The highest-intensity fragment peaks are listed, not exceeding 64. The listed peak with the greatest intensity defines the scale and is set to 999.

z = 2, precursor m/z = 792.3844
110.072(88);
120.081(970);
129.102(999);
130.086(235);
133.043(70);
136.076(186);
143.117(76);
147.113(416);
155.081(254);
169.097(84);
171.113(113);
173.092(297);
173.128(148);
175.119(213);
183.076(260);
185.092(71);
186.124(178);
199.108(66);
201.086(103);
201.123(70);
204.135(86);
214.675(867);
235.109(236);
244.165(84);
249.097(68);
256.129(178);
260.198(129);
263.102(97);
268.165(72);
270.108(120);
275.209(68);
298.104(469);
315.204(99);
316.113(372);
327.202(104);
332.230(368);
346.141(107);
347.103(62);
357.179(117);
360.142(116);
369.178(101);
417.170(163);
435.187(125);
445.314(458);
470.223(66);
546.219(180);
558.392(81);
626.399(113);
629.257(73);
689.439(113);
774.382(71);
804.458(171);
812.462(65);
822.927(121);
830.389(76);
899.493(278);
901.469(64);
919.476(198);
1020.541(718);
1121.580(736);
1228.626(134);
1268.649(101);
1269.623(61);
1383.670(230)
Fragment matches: 147.11 y1, 275.21 y2, 332.23 y3, 445.31 y4, 558.39 y5, 689.44 y6, 804.46 y7, 919.48 y8, 1020.54 y9, 1121.58 y10, 1268.65 y11, 1383.67 y12, 201.09 b2, 316.11 b3, 129.10 y1-H2O, 130.09 y1-NH3, 315.20 y3-NH3, 901.47 y8-H2O, 183.08 b2-H2O, 298.10 b3-H2O, 546.22 b5-H2O, 173.09 a2, 143.12 int. LG-CO, 171.11 int. LG, 186.12 int. GK, 235.11 int. DF-CO, 263.10 int. DF, 435.19 int. ADFT, 120.08 imm. F
Matches:
#1 EADFTTDDMILGKK | 99%
Modifications: none
Chemical formula: C68H110N16O25S
Calculated mass: 1582.7549 Da
Error: -0.4 ppm
Bonds covered: 12 of 13
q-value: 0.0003
Organism: Brachypodium distachyon
Precursor neutral mass: 1582.754 Da
Order taken from the database: E1-A2

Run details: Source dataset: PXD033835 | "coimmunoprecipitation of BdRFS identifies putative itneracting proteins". Sampled organism(s): Brachypodium distachyon. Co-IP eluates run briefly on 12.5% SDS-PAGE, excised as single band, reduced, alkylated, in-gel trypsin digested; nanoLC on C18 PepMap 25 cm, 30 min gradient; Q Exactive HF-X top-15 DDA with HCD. The sample: material: leaf; health: healthy; extract: co-immunoprecipitation eluate, in-gel trypsin digest. The enzyme used for digestion was trypsin. The peak lists were processed by MaxQuant, which moves fragments of known charge to their 1+ m/z.